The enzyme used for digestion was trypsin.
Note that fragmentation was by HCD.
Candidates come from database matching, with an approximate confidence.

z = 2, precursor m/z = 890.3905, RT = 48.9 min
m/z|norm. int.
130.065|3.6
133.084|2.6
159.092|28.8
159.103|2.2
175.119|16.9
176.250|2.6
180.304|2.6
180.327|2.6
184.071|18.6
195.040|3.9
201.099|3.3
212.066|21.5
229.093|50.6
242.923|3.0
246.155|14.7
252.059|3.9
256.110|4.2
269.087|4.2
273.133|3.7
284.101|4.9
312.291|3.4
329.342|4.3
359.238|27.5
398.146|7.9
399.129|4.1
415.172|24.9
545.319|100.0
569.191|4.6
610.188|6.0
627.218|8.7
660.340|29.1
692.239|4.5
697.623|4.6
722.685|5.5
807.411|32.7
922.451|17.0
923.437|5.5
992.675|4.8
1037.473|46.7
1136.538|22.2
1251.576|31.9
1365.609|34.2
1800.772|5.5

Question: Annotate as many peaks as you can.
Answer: 175.119 y1 +R, 246.155 y2 +A, 359.238 y3 +L, 545.319 y4 +W, 660.340 y5 +N[Deamidated], 807.411 y6 +F, 922.451 y7 +D, 1037.473 y8 +D, 1136.538 y9 +V, 1251.576 y10 +D, 1365.609 y11 +N, 229.093 b2 +NN, 415.172 b3 +W, 212.066 b2-NH3, 398.146 b3-NH3, 627.218 b5-NH3, 201.099 a2, 159.092 Imm-W

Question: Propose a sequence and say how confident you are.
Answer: NNWNDVDDFN[Deamidated]WLAR, probability 99%